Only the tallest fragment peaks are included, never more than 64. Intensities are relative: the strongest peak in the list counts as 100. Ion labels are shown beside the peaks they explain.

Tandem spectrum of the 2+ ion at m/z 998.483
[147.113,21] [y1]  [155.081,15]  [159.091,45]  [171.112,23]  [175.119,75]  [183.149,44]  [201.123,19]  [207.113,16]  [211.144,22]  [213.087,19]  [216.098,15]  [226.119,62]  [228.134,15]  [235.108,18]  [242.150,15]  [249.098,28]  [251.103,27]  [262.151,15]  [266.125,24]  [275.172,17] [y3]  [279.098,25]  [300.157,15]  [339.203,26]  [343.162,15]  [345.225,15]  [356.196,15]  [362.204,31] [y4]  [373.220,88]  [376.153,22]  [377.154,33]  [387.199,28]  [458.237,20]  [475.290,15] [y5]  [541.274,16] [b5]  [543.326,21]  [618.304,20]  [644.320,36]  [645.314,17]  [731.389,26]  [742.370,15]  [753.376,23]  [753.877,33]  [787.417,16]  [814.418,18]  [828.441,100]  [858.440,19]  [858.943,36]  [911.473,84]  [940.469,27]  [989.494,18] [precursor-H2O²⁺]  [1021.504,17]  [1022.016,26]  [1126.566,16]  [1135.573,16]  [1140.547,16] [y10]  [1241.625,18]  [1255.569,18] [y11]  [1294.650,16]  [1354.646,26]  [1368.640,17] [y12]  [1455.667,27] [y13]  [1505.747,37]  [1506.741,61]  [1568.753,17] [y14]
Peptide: MAPQLSLDNC[+57.0215]YEVLSAGK, probable
Molecular formula: C85H138N22O29S2
Calculated mass: 1994.9441 Da
Bonds covered: 9 of 17
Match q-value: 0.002
Protein: Kelch repeat and BTB domain-containing protein 11 (Kbtbd11, Q8BNW9)
Position in protein: 233-250
Organism: Mus musculus
Observed mass: 1994.951 Da
Cleavage: one end was not made by the enzyme

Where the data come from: The specimen is from Mus musculus. Experimental condition: genotype: wild type. The protein sample was treated with trypsin for digestion. Run on Q Exactive Plus, fragmented with HCD.